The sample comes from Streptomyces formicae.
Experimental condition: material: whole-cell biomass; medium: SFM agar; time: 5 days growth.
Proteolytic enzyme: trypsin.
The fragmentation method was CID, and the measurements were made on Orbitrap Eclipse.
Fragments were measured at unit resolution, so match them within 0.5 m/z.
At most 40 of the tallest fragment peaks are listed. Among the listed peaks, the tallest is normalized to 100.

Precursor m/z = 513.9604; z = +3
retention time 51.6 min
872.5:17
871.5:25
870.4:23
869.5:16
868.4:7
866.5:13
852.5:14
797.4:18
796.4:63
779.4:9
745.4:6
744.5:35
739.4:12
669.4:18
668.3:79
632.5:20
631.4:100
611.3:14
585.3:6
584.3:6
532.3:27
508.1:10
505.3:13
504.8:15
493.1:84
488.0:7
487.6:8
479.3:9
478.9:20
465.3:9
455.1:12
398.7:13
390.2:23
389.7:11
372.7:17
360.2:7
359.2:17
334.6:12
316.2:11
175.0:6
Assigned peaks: {"y1 +R": 175.0, "y3 +NA": 360.2, "y6 +GGH": 611.3, "y7 +G": 668.3, "y7^2": 334.6, "y8 +Q": 796.4, "y8^2": 398.7, "y9^2 +I": 455.1, "y10^2 +V": 504.8, "b2 +[TMTpro]-LN": 532.3, "b3 +V": 631.4, "b3^2": 316.2, "b4 +I": 744.5, "b6^2 +QG": 465.3, "y4-18": 479.3, "y8-17": 779.4, "parent-18^3": 508.1, "b3 iso1": 632.5, "y7 iso1": 669.4, "b4 iso1": 745.4, "y8 iso1": 797.4}
Candidates, best first:
  [TMTpro]-LNVIQGGGHNAR: 99%
Modifications: a TMTpro tag on the N-terminus
Elemental formula: C59[13C]7H111N21[15N]2O19
Precursor mass error: -0.5 ppm
Share of listed intensity explained: 59%
Bond coverage: 7 of 11
Taxon: Streptomyces formicae
Neutral mass: 1538.859 Da